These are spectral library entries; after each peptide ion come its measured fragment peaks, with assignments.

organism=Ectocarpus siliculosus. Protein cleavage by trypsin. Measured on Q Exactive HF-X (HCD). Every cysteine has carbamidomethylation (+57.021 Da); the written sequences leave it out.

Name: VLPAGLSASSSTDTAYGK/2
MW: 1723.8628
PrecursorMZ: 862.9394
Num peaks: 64
129.102 8 y1-H2O
130.086 3 y1-NH3
130.496 3
136.076 7 imm(Y)
141.102 20 internal PA-CO
147.113 5 y1
169.097 28 internal PA
175.119 3
185.165 26 a2
186.124 4 y2-H2O
204.134 20 y2
213.160 14 b2
215.026 5
226.119 40 internal PAG
243.145 5
258.145 2 internal GLS
310.212 5 b3
311.172 2
311.208 38
325.185 4
339.203 34 internal LPAG
366.177 9
367.198 20 y3
398.242 4
408.225 4
410.277 3 a5
426.235 14 internal PAGLS
438.229 4
438.273 8 b5
452.285 3
469.279 3
479.261 8
497.271 6 internal PAGLSA
523.361 4 a6
539.281 16 y5
551.355 6 b6
566.293 3
584.304 4
654.306 6 y6
708.334 2 y15++
738.848 2
747.857 14 y16-H2O++
755.359 6 y7
756.862 100 y16++
790.321 2
813.413 5 y17++
813.907 7
830.887 9
842.385 11 y8
929.421 18 y9
974.441 5
1016.451 37 y10
1069.481 2 y11-H2O
1075.492 2
1087.489 30 y11
1128.520 3
1146.521 3
1156.509 5 y12-H2O
1174.522 63 y12
1287.610 9 y13
1309.590 2
1344.630 24 y14
1415.663 11 y15
1512.721 17 y16
ID confidence: near certain, 99%

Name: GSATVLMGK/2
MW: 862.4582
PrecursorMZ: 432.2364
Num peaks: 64
70.066 22
72.082 17 imm(V)
74.061 6 imm(T)
84.045 8
84.082 24 imm(K-NH3)
86.097 54 imm(L/I)
91.058 7
98.985 39
99.056 8
102.056 9
102.092 8
110.072 10
112.087 9
115.087 9
116.071 15
117.066 13 a2
120.081 100
129.066 7
129.103 52 y1-H2O
130.087 7 y1-NH3
131.082 7
136.076 14
145.061 15 b2
147.113 20 y1
158.093 87
159.077 6
159.092 7
175.119 76
178.053 15
186.124 8 y2-H2O
197.129 28
198.088 14 b3-H2O
201.124 8
203.020 7
204.135 34 y2
208.953 12
210.026 65
210.951 14
215.265 6
222.017 9
231.113 14
249.123 10
252.020 6
259.109 8
277.119 14
286.086 10
291.166 17
305.161 6
335.175 15 y3
360.029 7
361.026 14
362.027 28
362.204 28
373.187 9
391.198 11
415.210 8
416.193 27
441.332 17
443.027 9
448.261 12 y4
473.237 7
491.246 15
547.328 9 y5
638.312 6
ID confidence: near certain, 99%

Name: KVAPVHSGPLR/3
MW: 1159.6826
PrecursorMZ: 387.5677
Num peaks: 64
84.045 2
84.081 22 imm(K-NH3)
86.097 14 imm(L/I)
110.072 12 imm(H)
120.081 3
129.102 26
130.086 3
136.076 8
143.118 17
147.113 5
157.097 5
158.092 2 y1-NH3
159.077 3
169.097 2
171.113 8
173.092 4
173.128 2
175.119 26 y1
183.149 4
185.164 3
187.071 2
192.999 2
197.128 3
201.087 3
207.112 4
210.025 10
213.159 3
216.386 2
231.098 100
243.965 5
244.166 8
247.124 2
250.101 2
258.145 2
272.171 2
324.683 3 y6-H2O++
333.688 8 y6++
352.234 2
355.070 7
355.207 2
366.555 2
370.246 2
371.202 3
378.226 2
381.894 2 precursor-NH3+++
405.188 4
422.745 2 y8-H2O++
431.749 8 y8++
442.275 4 y4
455.261 6
462.233 2
467.267 6 y9++
529.310 11 y5
538.293 3
540.294 2
546.327 2
575.316 5
602.292 2
603.300 4
617.360 3
666.366 3 y6
674.379 5
765.448 2
862.492 2 y8
ID confidence: near certain, 99%

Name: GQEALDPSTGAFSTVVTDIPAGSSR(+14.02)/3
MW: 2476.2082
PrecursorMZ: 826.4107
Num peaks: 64
173.129 5 internal TV-CO
175.119 6
186.088 20 b2
201.124 9 internal TV
202.109 3
294.659 8 y6++
298.104 4 b3-NH3
298.141 4 internal VTD-H2O
315.130 13 b3
316.150 5 internal VTD
369.141 4 b4-NH3
386.166 14 b4
414.199 6 internal PSTGA
420.221 6 y4
429.197 5 internal EALD
454.232 4
471.257 5 a5
491.259 6 y5
499.252 18 b5
529.222 6
561.268 6 internal PSTGAF
571.284 6 y6-NH3
588.311 100 y6
596.270 4 b6-H2O
614.276 19 b6
648.300 5
676.291 9
701.396 38 y7
713.328 9
731.337 7
761.384 4
789.377 3
809.391 4
812.395 3
816.422 32 y8
818.405 5
828.347 5
830.407 7
846.363 3
848.425 6
888.431 3
899.422 4 b9
917.469 57 y9
932.471 6 y19++
941.463 3
945.438 4
946.436 4
947.481 10
979.479 4
998.505 4
1016.540 54 y10
1027.461 11 b11
1028.479 5
1062.502 4
1115.610 10 y11
1116.587 5
1146.547 4 a12
1163.557 7
1174.545 5 b12
1216.649 5 y12
1303.686 7 y13
1344.603 7 b14-H2O
1362.615 3 b14
1461.674 4 b15
ID confidence: near certain, 99%